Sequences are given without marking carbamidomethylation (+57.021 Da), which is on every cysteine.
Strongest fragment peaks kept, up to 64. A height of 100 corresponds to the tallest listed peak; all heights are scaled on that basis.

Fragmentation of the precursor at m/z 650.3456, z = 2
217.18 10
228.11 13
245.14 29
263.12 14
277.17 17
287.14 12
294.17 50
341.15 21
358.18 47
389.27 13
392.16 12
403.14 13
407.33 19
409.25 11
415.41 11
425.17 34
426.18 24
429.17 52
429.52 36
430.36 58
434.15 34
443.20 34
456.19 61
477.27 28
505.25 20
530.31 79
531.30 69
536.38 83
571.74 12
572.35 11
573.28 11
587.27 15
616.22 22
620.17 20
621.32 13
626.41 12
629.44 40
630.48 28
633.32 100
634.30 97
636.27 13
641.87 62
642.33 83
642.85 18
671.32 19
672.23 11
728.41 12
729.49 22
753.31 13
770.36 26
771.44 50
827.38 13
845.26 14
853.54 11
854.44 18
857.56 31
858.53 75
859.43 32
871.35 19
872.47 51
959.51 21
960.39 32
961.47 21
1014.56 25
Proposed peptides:
  ASGAGVEVVTPQGK - 99%
Modifications: none | Molecular formula: C55H94N16O20 | Monoisotopic mass: 1298.6830 Da | Share of listed intensity explained: 20% | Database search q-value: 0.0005 | From protein: DUF4200 domain-containing protein (AB1Y20_016760, A0AB34I8U0) | Taxon: Prymnesium parvum | Order taken from the database: A1-A4, G5-V6, P11-K14
Fragment annotation: 287.14 -> b4+; 415.41 -> a6+; 425.17 -> b6-H2O+; 429.17 -> y4+; 443.20 -> b6+; 530.31 -> y5+; 572.35 -> b7+; 629.44 -> y6+; 671.32 -> b8+; 728.41 -> y7+; 770.36 -> b9+; 853.54 -> b10-H2O+; 857.56 -> y8+; 871.35 -> b10+

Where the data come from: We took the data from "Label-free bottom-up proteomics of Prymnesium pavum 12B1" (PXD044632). The sample was obtained from Prymnesium parvum. Experimental condition: strain: 12B1; material: lyophilized cell pellet; extract: tryptic peptides (urea/SDS lysate). The digest was prepared with trypsin. Instrument used: Orbitrap Fusion. Fragmentation used: CID. Fragment masses are of low resolution, good to about 0.5 m/z.